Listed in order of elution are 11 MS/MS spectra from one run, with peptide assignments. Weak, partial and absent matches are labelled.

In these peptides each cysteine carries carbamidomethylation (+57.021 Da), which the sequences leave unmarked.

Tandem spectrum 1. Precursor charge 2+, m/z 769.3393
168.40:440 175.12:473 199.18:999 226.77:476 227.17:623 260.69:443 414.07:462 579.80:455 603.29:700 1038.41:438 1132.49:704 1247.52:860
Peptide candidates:
* ILDSACQM(+15.99)GNQER, 85%
Monoisotopic mass: 1536.6661 Da; Intensity explained: 46%
Assigned peaks: y1 = 175.12, a2 = 199.18, b2 = 227.17, y5 = 603.29, y8 = 1038.41

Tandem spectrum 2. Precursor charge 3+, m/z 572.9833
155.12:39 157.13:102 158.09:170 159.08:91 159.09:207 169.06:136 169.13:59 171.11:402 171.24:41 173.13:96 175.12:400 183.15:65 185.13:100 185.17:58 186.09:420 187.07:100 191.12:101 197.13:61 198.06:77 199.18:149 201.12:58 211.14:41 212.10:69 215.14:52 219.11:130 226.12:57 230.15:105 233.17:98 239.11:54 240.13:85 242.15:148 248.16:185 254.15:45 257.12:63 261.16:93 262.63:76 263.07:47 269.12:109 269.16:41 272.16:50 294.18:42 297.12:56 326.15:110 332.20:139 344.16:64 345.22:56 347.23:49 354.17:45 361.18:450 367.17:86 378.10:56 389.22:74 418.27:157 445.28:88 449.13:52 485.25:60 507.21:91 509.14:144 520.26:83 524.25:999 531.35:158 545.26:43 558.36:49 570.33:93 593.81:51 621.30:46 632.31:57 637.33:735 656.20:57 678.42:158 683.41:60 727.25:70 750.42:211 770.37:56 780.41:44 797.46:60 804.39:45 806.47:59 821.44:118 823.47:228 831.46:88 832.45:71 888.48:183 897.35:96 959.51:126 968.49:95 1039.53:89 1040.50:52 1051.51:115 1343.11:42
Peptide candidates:
* KQIEALN(-17.03)MGAFLAVTK, 35%
Assigned peaks: y4-NH3++ = 201.12, y2-H2O = 230.15, b2-NH3 = 240.13, y2 = 248.16, y3 = 347.23, y4 = 418.27, b10++ = 520.26, y5 = 531.35, b5 = 570.33, y6 = 678.42, b6 = 683.41, y8 = 806.47, b9 = 968.49, b10 = 1039.53

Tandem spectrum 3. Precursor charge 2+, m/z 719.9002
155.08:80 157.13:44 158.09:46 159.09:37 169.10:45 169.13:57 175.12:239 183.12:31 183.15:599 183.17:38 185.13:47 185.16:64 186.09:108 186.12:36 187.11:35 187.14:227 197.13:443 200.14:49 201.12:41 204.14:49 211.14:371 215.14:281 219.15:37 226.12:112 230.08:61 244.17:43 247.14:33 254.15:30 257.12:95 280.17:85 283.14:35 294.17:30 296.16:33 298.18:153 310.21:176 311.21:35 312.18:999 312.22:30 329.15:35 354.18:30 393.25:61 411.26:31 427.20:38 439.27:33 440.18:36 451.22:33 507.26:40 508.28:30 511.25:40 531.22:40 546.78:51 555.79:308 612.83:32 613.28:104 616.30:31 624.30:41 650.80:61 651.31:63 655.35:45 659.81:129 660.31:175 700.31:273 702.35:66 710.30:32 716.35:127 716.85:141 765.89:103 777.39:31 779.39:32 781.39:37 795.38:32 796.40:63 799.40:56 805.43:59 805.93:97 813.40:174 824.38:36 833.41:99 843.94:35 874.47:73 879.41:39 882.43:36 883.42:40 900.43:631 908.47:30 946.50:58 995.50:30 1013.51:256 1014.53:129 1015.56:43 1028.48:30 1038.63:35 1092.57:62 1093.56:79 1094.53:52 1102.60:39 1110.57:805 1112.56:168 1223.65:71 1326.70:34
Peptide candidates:
* LTLPLSLSWDHR picked at isotope +1, 99%
Monoisotopic mass: 1436.7776 Da; Intensity explained: 61%
Assigned peaks: y1-NH3 = 158.09, imm W = 159.09, y1 = 175.12, int. LP-CO = 183.15, a2 = 187.14, b2-H2O = 197.13, int. LS = 201.12, int. LP = 211.14, b2 = 215.14, int. PLS-H2O = 280.17, int. PLS = 298.18, b3-H2O = 310.21, y2 = 312.18, y3 = 427.20, y8++ = 507.26, y9-H2O++ = 546.78, y9++ = 555.79, y4 = 613.28, y5 = 700.31, y6 = 813.40, y7 = 900.43, y8-H2O = 995.50, y8 = 1013.51, y9 = 1110.57, y10 = 1223.65

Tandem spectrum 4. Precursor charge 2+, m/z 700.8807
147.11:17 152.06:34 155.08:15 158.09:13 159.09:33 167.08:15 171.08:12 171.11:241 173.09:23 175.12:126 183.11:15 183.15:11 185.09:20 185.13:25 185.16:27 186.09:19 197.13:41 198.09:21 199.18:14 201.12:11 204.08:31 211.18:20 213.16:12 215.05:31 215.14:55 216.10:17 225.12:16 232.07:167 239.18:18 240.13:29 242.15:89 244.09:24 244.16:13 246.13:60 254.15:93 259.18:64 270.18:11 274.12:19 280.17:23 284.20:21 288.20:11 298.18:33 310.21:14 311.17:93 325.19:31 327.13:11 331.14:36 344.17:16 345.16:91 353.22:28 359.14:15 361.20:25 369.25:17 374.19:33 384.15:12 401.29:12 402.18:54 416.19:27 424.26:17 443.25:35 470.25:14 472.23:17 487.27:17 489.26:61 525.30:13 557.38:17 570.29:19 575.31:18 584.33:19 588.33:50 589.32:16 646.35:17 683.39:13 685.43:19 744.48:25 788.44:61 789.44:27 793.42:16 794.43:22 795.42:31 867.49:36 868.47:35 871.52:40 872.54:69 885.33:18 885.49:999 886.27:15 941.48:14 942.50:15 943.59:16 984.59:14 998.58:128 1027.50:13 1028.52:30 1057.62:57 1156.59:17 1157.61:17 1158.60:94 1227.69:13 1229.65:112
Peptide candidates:
* AVACLPSLVGAWR picked at isotope +1, 99%
Monoisotopic mass: 1398.7442 Da; Intensity explained: 65%
Assigned peaks: y1-NH3 = 158.09, imm W = 159.09, int. PS-H2O = 167.08, b2 = 171.11, y1 = 175.12, int. SL-H2O = 183.11, int. PS = 185.09, int. LV-CO = 185.16, int. SL = 201.12, int. AC-CO = 204.08, int. LV = 213.16, int. AC = 232.07, b3 = 242.15, int. CL-CO = 246.13, int. LVG = 270.18, int. CL = 274.12, int. LPS-H2O = 280.17, int. LPS = 298.18, int. VAC = 331.14, y2-NH3 = 344.17, int. ACL = 345.16, y2 = 361.20, a4 = 374.19, b4 = 402.18, y8++ = 443.25, y4-NH3 = 472.23, y4 = 489.26, int. PSLVGA = 525.30, y5 = 588.33, y7 = 788.44, b8-H2O = 794.43, y8-H2O = 867.49, y8-NH3 = 868.47, y8 = 885.49, y9 = 998.58, y10 = 1158.60, y11 = 1229.65

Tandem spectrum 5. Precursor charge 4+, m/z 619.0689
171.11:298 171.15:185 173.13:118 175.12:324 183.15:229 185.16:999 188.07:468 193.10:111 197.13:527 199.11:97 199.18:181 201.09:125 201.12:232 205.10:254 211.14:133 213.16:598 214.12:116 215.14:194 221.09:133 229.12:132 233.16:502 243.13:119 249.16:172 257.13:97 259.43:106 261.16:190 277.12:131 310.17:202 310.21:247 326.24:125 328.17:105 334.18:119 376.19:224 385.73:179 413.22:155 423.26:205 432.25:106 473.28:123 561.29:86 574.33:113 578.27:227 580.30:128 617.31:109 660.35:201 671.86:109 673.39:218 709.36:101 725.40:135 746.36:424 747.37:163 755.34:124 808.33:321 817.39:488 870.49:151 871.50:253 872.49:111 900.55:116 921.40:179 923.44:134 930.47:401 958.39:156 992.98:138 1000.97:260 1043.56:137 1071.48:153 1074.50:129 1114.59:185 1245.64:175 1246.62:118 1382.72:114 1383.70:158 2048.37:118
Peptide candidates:
* VILFN(+0.98)GNFGQHMAILAGFEHTR, 75%
* VILFNGN(+0.98)FGQHMAILAGFEHTR, 10%
Assigned peaks (best match): y1 = 175.12, a2 = 185.16, b2 = 213.16, b3 = 326.24, int. LFN(+0.98) = 376.19, y3 = 413.22, y6 = 746.36, y13-NH3++ = 747.37, y7 = 817.39, y8 = 930.47, y18++ = 1000.97, y9 = 1043.56, y19++ = 1074.50, y10 = 1114.59, y11 = 1245.64, y12 = 1382.72

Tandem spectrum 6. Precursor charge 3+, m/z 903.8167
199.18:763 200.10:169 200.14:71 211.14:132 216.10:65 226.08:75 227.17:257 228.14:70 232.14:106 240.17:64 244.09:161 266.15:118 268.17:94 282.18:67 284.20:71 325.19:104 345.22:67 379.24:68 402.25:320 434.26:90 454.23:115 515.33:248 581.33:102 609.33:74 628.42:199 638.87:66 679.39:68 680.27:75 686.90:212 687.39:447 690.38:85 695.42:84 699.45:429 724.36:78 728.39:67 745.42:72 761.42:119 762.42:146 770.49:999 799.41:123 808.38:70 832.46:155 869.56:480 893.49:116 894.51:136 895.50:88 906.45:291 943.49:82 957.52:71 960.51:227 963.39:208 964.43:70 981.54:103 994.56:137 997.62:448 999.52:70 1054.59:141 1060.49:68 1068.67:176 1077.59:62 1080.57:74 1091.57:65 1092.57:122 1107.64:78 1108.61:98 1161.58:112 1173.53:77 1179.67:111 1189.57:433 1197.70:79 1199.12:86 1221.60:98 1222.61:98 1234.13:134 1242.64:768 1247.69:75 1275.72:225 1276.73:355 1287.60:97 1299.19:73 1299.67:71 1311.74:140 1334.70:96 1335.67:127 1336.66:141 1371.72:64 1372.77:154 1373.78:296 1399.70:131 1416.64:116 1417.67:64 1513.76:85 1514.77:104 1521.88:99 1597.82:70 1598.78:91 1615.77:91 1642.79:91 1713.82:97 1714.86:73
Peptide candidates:
* KVLADYAAQMENPPALTAQLFSSLK picked at isotope +3, 90%
Monoisotopic mass: 2705.4098 Da; Intensity explained: 18%
Assigned peaks: b2-NH3 = 211.14, y4 = 434.26, y5 = 581.33, y13++ = 686.90, y13++ iso1 = 687.39, b6 = 690.38, b7 = 761.42, b8 = 832.46, b9-NH3 = 943.49, b9 = 960.51, y9 = 994.56, b10 = 1091.57, b10 iso1 = 1092.57, y10 = 1107.64, y12 = 1275.72, y12 iso1 = 1276.73, y13 = 1372.77

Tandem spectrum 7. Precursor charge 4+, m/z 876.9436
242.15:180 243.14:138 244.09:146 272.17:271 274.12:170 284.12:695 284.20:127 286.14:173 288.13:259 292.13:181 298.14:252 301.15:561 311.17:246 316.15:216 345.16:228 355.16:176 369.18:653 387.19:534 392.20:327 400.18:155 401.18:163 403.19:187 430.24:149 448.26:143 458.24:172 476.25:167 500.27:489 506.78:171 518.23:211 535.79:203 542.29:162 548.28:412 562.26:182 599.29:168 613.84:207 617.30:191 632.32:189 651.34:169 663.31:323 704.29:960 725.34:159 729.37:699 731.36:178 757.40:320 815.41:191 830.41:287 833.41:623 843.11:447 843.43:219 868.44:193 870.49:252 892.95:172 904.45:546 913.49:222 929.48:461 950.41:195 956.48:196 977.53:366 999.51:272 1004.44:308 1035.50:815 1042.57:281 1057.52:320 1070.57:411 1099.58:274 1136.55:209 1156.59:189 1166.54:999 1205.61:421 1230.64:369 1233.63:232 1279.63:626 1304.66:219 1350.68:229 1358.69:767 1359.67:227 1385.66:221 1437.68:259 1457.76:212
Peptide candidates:
* LSEPFLTPITMKPEPDCRSAYAHFQPITTR picked at isotope +1, 60%
Assigned peaks: y8++ = 500.27, y9++ = 535.79, y9 = 1070.57, b10 = 1099.58, b11 = 1230.64, y10 = 1233.63, y11 = 1304.66

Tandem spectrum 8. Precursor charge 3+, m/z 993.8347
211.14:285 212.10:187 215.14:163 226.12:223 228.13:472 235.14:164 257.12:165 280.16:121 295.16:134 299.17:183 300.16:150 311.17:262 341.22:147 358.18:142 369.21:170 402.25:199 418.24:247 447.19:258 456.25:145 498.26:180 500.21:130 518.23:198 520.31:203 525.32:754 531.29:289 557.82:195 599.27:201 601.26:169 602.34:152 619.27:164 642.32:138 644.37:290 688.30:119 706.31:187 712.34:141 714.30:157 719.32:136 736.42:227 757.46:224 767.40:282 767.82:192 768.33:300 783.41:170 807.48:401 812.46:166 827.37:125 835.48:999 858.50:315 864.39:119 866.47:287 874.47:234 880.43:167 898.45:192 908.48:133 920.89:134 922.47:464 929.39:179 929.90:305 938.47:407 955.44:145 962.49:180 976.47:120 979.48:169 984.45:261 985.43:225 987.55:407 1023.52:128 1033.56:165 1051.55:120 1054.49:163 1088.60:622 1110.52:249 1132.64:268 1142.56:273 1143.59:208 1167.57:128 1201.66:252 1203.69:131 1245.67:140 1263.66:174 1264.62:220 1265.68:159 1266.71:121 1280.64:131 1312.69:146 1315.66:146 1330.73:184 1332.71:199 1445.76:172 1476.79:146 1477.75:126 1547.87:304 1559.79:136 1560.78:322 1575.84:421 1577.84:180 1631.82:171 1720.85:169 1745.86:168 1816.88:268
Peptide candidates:
* RSPALPNVPTVAESGVPGYEATSWFALY, 90%
Monoisotopic mass: 2978.4814 Da; Intensity explained: 21%
Assigned peaks: y2 = 295.16, b8++ = 418.24, b5 = 525.32, b11-H2O++ = 557.82, b12++ = 602.34, b7 = 736.42, a8 = 807.48, b8 = 835.48, b19-NH3++ = 938.47, b11 = 1132.64, b12 = 1203.69, b13 = 1332.71, b15 = 1476.79, b16 = 1575.84

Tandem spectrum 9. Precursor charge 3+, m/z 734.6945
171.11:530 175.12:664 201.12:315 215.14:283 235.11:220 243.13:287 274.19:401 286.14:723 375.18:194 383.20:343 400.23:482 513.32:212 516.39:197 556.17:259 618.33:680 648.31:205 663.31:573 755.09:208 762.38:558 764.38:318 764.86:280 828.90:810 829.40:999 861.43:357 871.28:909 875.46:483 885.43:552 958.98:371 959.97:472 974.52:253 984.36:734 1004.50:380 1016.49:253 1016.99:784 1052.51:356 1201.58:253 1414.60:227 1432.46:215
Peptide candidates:
* VADFIETTDTLLQDAFPGAR + a sodium ion in place of a proton (+21.982 Da) (site open), 90%
Assigned peaks: b2 = 171.11, y1 = 175.12, int. TL = 215.14, int. IE = 243.13, b3 = 286.14, y4-NH3 = 383.20, y4 = 400.23, y6 = 618.33, y12++ = 663.31, y14++ = 764.38, y15++ = 828.90, y15++ iso1 = 829.40, y8 = 861.43, y16++ = 885.43, y17++ = 958.98, y9 = 974.52, y18++ = 1016.49

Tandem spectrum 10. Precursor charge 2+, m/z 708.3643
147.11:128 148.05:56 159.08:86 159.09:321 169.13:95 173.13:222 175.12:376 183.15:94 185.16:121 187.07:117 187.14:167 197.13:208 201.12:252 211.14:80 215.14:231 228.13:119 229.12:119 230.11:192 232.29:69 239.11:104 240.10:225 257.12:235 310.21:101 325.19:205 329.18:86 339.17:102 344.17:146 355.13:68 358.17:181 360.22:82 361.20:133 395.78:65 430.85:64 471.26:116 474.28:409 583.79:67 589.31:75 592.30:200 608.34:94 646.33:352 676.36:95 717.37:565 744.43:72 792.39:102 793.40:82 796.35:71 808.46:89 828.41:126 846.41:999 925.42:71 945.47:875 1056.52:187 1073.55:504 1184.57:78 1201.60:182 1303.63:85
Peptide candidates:
* LTQQVEAGDIWR, 99%
Monoisotopic mass: 1414.7205 Da; Intensity explained: 74%
Assigned peaks: imm W = 159.09, y1 = 175.12, a2 = 187.14, b2-H2O = 197.13, int. VE-CO = 201.12, b2 = 215.14, int. QV = 228.13, int. VE = 229.12, int. TQ = 230.11, int. QQ = 257.12, b3-H2O = 325.19, y2-NH3 = 344.17, int. TQQ = 358.17, y2 = 361.20, b4 = 471.26, y3 = 474.28, y4 = 589.31, y10-H2O++ = 592.30, y5 = 646.33, y6 = 717.37, y7-H2O = 828.41, y7 = 846.41, b9-NH3 = 925.42, y8 = 945.47, y9-NH3 = 1056.52, y9 = 1073.55, y10-NH3 = 1184.57, y10 = 1201.60

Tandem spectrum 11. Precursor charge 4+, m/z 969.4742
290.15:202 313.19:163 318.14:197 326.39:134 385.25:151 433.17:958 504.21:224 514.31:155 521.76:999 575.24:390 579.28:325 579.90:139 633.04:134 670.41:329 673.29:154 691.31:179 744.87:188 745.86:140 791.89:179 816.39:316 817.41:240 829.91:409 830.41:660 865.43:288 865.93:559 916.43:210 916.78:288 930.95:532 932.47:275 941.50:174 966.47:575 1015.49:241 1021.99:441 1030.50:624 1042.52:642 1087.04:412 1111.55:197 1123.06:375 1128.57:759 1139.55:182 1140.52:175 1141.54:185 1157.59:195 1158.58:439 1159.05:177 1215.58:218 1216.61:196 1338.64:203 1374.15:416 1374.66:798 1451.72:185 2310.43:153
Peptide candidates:
* VSGFGADGPLGGLPGYDAAIQAMAGIMSIN(+0.98)GEADREPLR, 90%
Monoisotopic mass: 3873.8666 Da; Intensity explained: 75%
Assigned peaks: int. AIQ = 313.19, int. PGY = 318.14, y3 = 385.25, int. PGYD = 433.17, int. PGYDA = 504.21, y4 = 514.31, y9++ = 521.76, int. PGYDAA = 575.24, y10++ = 579.28, y5 = 670.41, b8-H2O = 673.29, b8 = 691.31, y13++ = 744.87, y15++ = 829.91, y15++ iso1 = 830.41, y16++ = 865.43, y16++ iso1 = 865.93, y26+++ = 916.43, y17++ = 930.95, y18++ = 966.47, b12 = 1015.49, y19-NH3++ = 1021.99, y19++ = 1030.50, y9 = 1042.52, y20++ = 1087.04, b13 = 1128.57, y10-H2O = 1139.55, y10-NH3 = 1140.52, y10-NH3 iso1 = 1141.54, y23++ = 1215.58, y26++ = 1374.15, y26++ iso1 = 1374.66

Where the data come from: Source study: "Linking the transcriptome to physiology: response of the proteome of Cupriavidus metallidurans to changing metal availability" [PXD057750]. Organism: Cupriavidus metallidurans CH34. The sample: medium: Tris-buffered mineral salt medium with sodium gluconate. Protease: trypsin. Spectra from Orbitrap Exploris 480, fragmentation method HCD.